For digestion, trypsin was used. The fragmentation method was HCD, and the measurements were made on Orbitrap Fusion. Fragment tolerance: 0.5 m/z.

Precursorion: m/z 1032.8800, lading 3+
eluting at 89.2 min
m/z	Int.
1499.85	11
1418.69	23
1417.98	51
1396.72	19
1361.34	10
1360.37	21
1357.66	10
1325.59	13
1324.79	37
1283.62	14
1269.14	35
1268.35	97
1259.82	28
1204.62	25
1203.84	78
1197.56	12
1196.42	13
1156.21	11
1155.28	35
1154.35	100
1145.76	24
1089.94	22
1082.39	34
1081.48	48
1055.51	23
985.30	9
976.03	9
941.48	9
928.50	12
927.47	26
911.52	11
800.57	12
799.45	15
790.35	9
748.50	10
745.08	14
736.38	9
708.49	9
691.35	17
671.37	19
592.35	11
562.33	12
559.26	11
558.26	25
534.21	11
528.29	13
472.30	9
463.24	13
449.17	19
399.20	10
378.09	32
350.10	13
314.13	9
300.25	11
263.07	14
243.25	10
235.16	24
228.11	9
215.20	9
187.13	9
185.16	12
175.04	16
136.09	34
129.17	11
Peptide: VYDALEVQNGNERLVLEVQQQLGGGIVR, probability 0.90
Modified residues: none; Matched intensity: 61%; Bond coverage: 17 of 27; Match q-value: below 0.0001; Observed mass: 3095.618 Da
Matched peaks:
mz,ion
136.09,imm(Y)
175.04,y1
235.16,a2
263.07,b2
350.10,a3
378.09,b3
449.17,b4
528.29,y10^2+
534.21,a5
558.26,y6
559.26,y6 isotope
562.33,b5
671.37,y7
691.35,b6
745.08,b13^2+
748.50,y14^2+
790.35,b7
799.45,y8
927.47,y9
928.50,y9 isotope
1055.51,y10
1089.94,y20^2+
1154.35,y21^2+
1203.84,y22^2+
1268.35,y23^2+
1283.62,y12
1324.79,y24^2+
1360.37,y25^2+
1396.72,y13
1417.98,y26^2+